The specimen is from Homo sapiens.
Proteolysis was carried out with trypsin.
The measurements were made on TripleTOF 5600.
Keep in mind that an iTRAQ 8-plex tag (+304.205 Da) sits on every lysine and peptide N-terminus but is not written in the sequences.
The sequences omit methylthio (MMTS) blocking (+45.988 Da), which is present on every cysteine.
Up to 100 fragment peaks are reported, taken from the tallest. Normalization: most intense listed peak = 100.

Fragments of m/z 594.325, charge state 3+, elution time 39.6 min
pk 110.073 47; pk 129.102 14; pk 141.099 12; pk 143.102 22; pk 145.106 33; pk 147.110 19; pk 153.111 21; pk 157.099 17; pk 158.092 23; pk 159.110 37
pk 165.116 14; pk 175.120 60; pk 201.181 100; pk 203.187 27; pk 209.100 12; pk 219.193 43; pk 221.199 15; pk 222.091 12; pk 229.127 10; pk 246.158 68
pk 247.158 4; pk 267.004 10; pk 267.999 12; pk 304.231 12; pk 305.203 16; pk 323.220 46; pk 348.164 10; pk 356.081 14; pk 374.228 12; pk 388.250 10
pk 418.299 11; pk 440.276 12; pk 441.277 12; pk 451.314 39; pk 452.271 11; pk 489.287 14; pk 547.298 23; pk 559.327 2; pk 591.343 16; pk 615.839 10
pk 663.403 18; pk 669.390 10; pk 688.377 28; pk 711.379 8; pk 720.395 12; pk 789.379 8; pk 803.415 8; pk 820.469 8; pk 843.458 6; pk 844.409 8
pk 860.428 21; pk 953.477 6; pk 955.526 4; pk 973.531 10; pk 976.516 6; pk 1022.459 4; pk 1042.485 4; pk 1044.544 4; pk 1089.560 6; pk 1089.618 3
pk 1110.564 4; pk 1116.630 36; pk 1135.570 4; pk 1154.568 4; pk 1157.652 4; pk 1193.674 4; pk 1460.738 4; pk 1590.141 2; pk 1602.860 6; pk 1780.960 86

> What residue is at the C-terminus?
R (arginine).

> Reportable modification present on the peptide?
Nope.

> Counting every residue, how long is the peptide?
Its length is 13 residues.

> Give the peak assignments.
{"175.120": "y1", "489.287": "y4", "688.377": "y6", "803.415": "y7", "860.428": "y8", "973.531": "y9", "1044.544": "y10", "547.298": "b7++", "158.092": "y1-NH3", "720.395": "b3-NH3", "452.271": "b5-H2O++"}

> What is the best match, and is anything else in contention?
FREALGDAQQSVR
Conf.: confident

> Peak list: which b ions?
b7.